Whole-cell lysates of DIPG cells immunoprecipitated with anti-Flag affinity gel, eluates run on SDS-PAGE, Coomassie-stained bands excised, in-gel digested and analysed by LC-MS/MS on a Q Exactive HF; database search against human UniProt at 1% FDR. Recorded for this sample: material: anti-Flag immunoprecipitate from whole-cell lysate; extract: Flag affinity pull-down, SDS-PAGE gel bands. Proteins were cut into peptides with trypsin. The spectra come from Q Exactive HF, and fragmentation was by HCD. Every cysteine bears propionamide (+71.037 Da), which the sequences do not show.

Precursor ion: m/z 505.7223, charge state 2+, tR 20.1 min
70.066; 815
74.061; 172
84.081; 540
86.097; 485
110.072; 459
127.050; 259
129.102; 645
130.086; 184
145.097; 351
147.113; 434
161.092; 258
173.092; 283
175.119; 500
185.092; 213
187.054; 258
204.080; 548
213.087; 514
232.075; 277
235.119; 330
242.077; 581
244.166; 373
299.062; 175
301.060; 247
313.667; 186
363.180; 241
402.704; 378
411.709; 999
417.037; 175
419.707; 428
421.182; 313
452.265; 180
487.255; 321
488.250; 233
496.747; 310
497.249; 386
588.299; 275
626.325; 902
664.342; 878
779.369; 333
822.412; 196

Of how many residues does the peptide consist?
The peptide is 9 residues long.

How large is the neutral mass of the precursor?
It comes to 1009.430 Da, via (m/z − 1.00728) × 2.

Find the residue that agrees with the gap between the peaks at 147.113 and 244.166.
The gap amounts to 97.053; the matching residue is proline (P) at residue mass 97.053.

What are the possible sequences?
GCDPDAHPK (confident, 99%)

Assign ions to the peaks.
664.342 y6+, 70.066 P immonium, 129.102 y1-H2O+, 204.080 a2+, 84.081 K-NH3 immonium, 110.072 H immonium, 147.113 y1+, 244.166 y2+, 779.369 y7+, 421.182 int(PDAH), 232.075 b2+, 130.086 y1-NH3+, 452.265 y4+

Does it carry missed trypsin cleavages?
The peptide contains none.

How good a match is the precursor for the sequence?
With a calculated m/z of 505.7216, the error comes to +1.3 ppm.

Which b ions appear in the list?
b2.